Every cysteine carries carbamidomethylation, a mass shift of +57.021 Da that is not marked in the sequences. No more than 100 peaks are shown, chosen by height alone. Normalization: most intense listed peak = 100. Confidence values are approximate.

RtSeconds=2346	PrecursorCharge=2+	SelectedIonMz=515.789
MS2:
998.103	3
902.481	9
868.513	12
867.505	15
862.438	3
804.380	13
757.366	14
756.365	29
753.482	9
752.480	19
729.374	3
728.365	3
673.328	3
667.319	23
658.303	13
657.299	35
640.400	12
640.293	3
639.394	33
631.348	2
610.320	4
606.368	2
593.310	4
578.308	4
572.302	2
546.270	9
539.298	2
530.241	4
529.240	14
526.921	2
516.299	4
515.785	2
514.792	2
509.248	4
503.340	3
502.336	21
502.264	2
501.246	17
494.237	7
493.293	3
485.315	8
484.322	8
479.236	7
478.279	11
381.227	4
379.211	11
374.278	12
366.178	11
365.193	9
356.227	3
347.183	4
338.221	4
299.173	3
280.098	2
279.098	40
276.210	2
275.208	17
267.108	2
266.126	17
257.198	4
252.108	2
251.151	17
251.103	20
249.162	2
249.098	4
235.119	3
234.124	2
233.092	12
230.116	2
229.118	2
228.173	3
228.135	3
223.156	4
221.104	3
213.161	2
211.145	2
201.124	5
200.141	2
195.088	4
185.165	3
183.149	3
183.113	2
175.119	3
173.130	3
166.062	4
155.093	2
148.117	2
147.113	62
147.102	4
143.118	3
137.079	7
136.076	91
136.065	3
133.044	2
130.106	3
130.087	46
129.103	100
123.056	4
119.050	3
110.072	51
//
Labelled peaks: y1 +K at 147.113, y2 +K at 275.208, y3 +V at 374.278, y4 +Q at 502.336, y5 +H at 639.394, y6 +L at 752.480, y7 +D at 867.505, b2 +YD at 279.098, b4 +LH at 529.240, b5 +Q at 657.299, b6 +V at 756.365, y1-H2O at 129.103, y1-NH3 at 130.087, y2-H2O at 257.198, y4-H2O at 484.322, a2 at 251.103, a4 at 501.246, parent²⁺ at 515.785, internal QV-CO at 200.141, internal DL-CO at 201.124, internal LH-CO at 223.156, internal QV at 228.135, internal VK at 228.173, internal DL at 229.118, internal LH at 251.151, internal HQ at 266.126, internal QVK at 356.227, internal HQV at 365.193, internal DLH at 366.178, internal LHQ at 379.211, internal LHQV at 478.279, internal DLHQ at 494.237, imm. H at 110.072, imm. Y at 136.076, y1-H2O iso1 at 130.106, imm. Y iso1 at 137.079, y1 iso1 at 148.117, a2 iso1 at 252.108, y2 iso1 at 276.210, y4 iso1 at 503.340, b4 iso1 at 530.241, y5 iso1 at 640.400, b5 iso1 at 658.303, y6 iso1 at 753.482, b6 iso1 at 757.366, y7 iso1 at 868.513
ID: YDLHQVKK - 0.99
Modifications: none | Monoisotopic mass: 1029.5607 Da | Explained intensity: 79% | Bonds covered: 7 of 7 | Protein match: Myb-binding protein 1A (MYBBP1A, Q9BQG0) | Residues: 119-126 | Protein's organism: Homo sapiens

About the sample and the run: Species: Homo sapiens. Sample details: strain: HEK293T; material: cells; method: Q Exactive, data-dependent MS/MS. The enzyme used for digestion was trypsin. Frag. method: HCD.